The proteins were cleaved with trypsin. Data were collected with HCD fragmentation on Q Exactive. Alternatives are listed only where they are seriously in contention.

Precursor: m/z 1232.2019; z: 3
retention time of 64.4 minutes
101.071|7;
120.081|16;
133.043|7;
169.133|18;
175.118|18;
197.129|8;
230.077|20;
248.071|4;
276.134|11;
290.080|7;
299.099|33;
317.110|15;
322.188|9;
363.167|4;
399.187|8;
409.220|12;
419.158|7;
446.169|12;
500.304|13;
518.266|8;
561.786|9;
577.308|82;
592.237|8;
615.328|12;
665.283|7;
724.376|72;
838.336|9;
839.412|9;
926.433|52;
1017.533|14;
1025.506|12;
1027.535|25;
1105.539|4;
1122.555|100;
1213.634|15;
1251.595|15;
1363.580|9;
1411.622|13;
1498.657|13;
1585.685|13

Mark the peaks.
175.118 → y1
322.188 → y2
409.220 → y3
577.308 → y5
724.376 → y6
839.412 → y7
926.433 → y8
1025.506 → y9
1122.555 → y10
561.786 → y10++
1251.595 → y11
1411.622 → y12
1498.657 → y13
1585.685 → y14
1363.580 → y26++
230.077 → b2
317.110 → b3
592.237 → b5
1105.539 → y10-NH3
299.099 → b3-H2O
446.169 → b4-H2O
838.336 → b7-H2O
169.133 → int(PV-CO)
197.129 → int(PV)
248.071 → int(SC[Carbamidomethyl])
276.134 → int(FQ)
290.080 → int(C[Carbamidomethyl]E)
363.167 → int(SFQ)
399.187 → int(PVSD)
665.283 → int(PHDDSL)
101.071 → imm. Q
120.081 → imm. F
133.043 → imm. C(cam)

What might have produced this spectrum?
DNSFQYTIPHDDSLSGSSSASSC[Carbamidomethyl]EPVSDFPASFR
ID confidence: 99%

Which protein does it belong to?
Zinc finger protein 512 (ZNF512, Q96ME7), residues 39 to 72.